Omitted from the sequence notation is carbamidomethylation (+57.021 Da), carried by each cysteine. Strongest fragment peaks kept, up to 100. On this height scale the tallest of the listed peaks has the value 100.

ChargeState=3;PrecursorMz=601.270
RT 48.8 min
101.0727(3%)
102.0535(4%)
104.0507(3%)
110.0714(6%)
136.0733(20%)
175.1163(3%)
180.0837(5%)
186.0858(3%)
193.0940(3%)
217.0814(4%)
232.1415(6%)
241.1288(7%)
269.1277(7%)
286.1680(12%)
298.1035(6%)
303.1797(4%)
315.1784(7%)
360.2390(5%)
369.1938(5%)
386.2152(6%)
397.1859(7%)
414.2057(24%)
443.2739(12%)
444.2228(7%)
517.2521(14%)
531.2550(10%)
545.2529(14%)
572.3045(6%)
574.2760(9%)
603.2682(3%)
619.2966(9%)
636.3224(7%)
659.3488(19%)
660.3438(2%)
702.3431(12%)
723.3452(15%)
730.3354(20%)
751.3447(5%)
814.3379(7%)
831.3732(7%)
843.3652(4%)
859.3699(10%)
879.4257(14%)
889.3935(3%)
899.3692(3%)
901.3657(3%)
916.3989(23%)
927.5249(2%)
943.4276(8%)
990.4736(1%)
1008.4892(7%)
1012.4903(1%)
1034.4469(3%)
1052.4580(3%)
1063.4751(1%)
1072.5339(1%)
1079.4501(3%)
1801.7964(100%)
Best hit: REQMGQEGYSEM[Oxidation]GRK (prob. 0.99)
Formula: C71H116N24O27S2
Explained intensity: 63%
Cleavages seen: 8 of 14
Neutral mass: 1800.788 Da
Residues the ladder does not order: R1-Q3, G5-Q6, E11-M12, G13-K15
Peak annotations: imm Q 101.0727, imm M 104.0507, imm Y 136.0733, b2-NH3 269.1277, y3 360.2390, a3 386.2152, b3-NH3 397.1859, b3 414.2057, y4-CH4SO 443.2739, b4 545.2529, y5-NH3 619.2966, y5 636.3224, y6-CH4SO 659.3488, y6 723.3452, b6 730.3354, y14-H2O²⁺ 814.3379, b7 859.3699, b8-NH3 899.3692, b8 916.3989, y8 943.4276, b9 1079.4501, precursor 1801.7964

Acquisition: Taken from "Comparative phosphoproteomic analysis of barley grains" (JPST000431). The sample: organism: Hordeum vulgare; material: seed embryo; extract: phosphopeptide enrichment (HAMMOC). The proteins underwent trypsin digestion. These spectra were measured on TripleTOF 5600.